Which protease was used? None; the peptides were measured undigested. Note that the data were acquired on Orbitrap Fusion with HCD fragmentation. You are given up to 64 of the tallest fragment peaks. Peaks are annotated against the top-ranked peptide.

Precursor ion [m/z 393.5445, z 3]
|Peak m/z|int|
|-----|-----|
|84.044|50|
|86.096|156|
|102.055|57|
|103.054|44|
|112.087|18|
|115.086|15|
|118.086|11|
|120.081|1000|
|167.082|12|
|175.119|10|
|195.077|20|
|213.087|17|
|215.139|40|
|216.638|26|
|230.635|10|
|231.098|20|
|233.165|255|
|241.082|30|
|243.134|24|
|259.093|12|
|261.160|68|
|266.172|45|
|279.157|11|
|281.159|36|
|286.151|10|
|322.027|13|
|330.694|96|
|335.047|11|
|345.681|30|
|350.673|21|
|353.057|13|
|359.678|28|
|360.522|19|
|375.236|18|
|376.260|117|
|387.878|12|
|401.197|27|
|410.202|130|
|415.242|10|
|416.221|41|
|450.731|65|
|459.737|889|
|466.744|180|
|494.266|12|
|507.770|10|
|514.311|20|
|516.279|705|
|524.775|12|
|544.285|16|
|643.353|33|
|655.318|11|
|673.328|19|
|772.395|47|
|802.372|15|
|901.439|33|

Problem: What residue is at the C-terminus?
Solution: V (valine).

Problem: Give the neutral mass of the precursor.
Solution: 1177.612 Da [(m/z − 1.00728) × 3].

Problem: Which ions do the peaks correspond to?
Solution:
| m/z | ion |
|---|---|
| 118.086 | y1 |
| 375.236 | y3 |
| 266.172 | y4²⁺ |
| 330.694 | y5²⁺ |
| 459.737 | y7²⁺ |
| 516.279 | y8²⁺ |
| 261.160 | b2 |
| 514.311 | y4-NH3 |
| 643.353 | y5-NH3 |
| 772.395 | y6-NH3 |
| 901.439 | y7-NH3 |
| 450.731 | y7-H2O²⁺ |
| 507.770 | y8-NH3²⁺ |
| 233.165 | a2 |
| 215.139 | int(LE-CO) |
| 231.098 | int(EE-CO) |
| 241.082 | int(EE-H2O) |
| 243.134 | int(LE) |
| 259.093 | int(EE) |
| 286.151 | int(ER) |
| 84.044 | immonium E-H2O |
| 86.096 | immonium L/I |
| 102.055 | immonium E |
| 112.087 | immonium R-NH3 |
| 120.081 | immonium F |

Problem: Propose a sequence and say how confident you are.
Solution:
1) FLEEERRTV, 99%

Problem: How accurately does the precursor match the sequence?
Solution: Calc. m/z 393.5437, error +2.1 ppm.

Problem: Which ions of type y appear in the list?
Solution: y1, y3, y4, y5, y7 and y8.

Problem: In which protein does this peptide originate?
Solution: Paraneoplastic antigen Ma3 (PNMA3, Q9UL41), residues 109 to 117.

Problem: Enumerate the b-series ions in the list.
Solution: b2.